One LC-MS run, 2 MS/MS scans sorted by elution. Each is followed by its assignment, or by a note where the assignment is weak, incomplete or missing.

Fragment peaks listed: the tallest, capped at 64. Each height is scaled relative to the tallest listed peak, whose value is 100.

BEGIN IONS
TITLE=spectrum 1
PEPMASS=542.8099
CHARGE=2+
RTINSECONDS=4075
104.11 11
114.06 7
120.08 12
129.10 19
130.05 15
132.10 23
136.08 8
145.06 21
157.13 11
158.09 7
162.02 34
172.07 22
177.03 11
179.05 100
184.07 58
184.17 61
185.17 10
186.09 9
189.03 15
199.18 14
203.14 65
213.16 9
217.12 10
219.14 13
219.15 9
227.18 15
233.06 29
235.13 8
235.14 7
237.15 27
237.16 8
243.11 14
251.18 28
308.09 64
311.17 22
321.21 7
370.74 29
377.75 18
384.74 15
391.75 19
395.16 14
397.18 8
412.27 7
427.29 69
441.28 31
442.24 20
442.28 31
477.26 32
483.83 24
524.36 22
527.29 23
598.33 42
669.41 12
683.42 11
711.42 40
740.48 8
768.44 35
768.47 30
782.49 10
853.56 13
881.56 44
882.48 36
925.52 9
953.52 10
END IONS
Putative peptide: GRVVDALGNAI, probability 98%
What each peak is:
203.14  y2
598.33  b6
711.42  b7
882.48  b9
768.44  b8
477.26  b10^2
132.10  y1
527.29  b5
243.11  int GNA
683.42  a7
953.52  b10
925.52  a10
412.27  b4

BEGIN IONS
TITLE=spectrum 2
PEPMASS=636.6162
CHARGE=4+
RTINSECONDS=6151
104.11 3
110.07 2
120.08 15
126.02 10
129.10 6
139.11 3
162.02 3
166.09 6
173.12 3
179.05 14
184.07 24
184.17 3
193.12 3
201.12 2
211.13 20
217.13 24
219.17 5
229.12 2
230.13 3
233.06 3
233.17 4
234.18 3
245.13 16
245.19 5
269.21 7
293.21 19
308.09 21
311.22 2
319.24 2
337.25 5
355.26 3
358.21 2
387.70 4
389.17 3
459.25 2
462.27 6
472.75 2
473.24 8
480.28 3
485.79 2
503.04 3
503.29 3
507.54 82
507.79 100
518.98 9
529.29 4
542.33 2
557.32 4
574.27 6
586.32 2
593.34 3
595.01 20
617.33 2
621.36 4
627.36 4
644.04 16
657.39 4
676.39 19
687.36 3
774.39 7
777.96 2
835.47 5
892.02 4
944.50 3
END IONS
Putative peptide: ALDHLHSLGIIYRDLKPENILL, probability 60%
What each peak is:
774.39  b7
245.19  y2
387.70  b7^2
529.29  b10^2
687.36  b6
944.50  b9
472.75  b9^2
110.07  Imm-H

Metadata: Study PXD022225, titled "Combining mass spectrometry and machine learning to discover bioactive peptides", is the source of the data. The sample was taken from Mus musculus. Heat-stabilized tissue extracted with 0.5% acetic acid or 6 M urea, 10 kDa MWCO filtration, C8 StageTips, no reduction/alkylation; nano-LC C18 160 min gradient on Q Exactive/QE HF, top6 HCD DDA. Undigested sample; no protease applied. Fragmentation technique: HCD.